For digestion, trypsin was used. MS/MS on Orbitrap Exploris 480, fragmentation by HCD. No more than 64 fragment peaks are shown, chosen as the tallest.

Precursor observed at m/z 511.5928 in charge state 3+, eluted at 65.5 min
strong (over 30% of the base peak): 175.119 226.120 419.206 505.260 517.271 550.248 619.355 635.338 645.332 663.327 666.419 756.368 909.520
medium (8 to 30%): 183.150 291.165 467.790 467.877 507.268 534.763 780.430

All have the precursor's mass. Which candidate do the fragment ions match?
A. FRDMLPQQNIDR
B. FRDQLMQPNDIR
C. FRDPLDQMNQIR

Option A, FRDMLPQQNIDR. Number of matched b and y ions: 6 for A, 3 for B and 2 for C.

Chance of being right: 99%
Fragment matches: [(175.119, "y1"), (226.120, "internal-PQ"), (419.206, "b3"), (517.271, "y4"), (550.248, "b4"), (635.338, "a5"), (645.332, "y5"), (663.327, "b5"), (756.368, "y6-17")]